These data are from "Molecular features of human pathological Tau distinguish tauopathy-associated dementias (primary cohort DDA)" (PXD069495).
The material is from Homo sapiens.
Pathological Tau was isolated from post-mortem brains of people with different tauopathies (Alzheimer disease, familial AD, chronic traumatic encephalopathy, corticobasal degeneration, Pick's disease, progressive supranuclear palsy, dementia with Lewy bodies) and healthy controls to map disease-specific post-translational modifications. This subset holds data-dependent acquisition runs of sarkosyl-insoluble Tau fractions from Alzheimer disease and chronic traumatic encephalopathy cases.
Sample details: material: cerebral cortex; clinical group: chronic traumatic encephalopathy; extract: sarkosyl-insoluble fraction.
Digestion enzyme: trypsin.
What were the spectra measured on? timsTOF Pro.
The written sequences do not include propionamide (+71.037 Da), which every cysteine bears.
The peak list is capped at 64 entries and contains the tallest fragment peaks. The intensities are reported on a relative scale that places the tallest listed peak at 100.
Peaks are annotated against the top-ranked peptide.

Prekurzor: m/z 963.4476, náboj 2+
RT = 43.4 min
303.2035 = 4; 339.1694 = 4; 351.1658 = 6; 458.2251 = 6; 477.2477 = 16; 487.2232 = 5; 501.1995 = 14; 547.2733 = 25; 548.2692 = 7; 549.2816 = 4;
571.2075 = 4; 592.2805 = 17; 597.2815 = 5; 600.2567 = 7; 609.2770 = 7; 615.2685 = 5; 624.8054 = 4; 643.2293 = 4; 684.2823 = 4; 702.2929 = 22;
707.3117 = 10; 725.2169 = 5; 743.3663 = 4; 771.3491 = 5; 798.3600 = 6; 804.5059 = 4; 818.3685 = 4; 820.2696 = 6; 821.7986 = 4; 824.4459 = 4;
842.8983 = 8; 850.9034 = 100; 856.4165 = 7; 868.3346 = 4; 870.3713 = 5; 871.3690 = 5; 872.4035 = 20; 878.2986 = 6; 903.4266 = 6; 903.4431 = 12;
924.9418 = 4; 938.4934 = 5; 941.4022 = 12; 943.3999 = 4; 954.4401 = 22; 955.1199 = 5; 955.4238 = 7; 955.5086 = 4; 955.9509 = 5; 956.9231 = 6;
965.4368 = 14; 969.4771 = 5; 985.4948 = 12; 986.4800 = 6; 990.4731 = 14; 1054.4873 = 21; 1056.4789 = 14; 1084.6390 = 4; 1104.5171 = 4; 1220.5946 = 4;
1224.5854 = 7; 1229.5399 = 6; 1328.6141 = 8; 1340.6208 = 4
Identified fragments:
mz,ion
303.20,y3 +GVK
477.25,y4 +C
592.28,y5 +D
707.31,y6 +D
870.37,y7 +Y
941.40,y8 +A
1054.49,y9 +I
1224.59,y11 +GI
458.23,b4
702.29,b6 +ED
872.40,b8 +GI
985.49,b9 +I
684.28,b6-H2O
954.44,parent-H2O^2
Call: EKEAEDGIIAYDDCGVK
Estimated probability: 0.99
Formula: C81H128N20O32S; Matched intensity: 30%; Bonds covered: 9 of 16; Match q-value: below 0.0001; Observed mass: 1924.881 Da; Order not shown by the fragments: E1-A4, E5-D6, G7-I8, G15-K17
Further peaks fit a co-eluting peptide: IIPQEELNSPTSAPSSEK/2 at m/z 963.99, with y5 547.27, y9 903.44, y10 990.47, y11 1104.52